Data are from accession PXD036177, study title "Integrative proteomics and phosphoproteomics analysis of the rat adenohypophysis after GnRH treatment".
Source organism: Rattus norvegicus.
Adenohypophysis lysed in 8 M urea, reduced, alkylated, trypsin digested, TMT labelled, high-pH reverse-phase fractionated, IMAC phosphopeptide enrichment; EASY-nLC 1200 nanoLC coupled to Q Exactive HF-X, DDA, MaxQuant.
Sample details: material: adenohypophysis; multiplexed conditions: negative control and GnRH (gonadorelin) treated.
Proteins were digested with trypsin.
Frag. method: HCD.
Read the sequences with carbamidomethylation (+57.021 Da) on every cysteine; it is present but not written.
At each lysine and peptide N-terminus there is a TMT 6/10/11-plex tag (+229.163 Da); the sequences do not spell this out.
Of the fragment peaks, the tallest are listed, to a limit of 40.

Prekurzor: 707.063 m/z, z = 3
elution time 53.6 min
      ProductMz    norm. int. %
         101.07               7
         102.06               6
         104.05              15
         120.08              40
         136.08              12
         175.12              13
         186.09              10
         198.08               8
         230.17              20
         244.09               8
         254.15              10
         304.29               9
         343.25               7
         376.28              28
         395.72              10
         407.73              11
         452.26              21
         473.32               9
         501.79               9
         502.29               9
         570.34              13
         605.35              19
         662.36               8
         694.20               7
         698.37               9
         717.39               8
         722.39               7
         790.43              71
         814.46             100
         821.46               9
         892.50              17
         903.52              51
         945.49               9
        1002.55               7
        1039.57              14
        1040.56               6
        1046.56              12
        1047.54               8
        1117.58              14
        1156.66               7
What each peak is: 814.46 is y8; 790.43 is b5; 903.52 is b6; 120.08 is Imm-F; 230.17 is tag ion; 605.35 is b3; 104.05 is Imm-M; 1117.58 is y11; 570.34 is y6; 175.12 is y1; 1046.56 is y10; 407.73 is y8 2+; 186.09 is internal GQ; 945.49 is y9; 717.39 is y7; 662.36 is b4; 1156.66 is b9-H2O; 101.07 is Imm-Q; 102.06 is Imm-E
Top candidate: EFVGQLVATMPFGPGALR
Certainty: high, 90%
Mods: only the fixed ones
Calculated monoisotopic mass: 2118.1499 Da
Share of listed intensity explained: 66%
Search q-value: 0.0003
Protein match: von Willebrand factor A domain-containing protein 1 (Vwa1, Q642A6)
Organism: Rattus norvegicus
Observed mass: 2118.167 Da
Order not shown by the fragments: E1-V3, G13-L17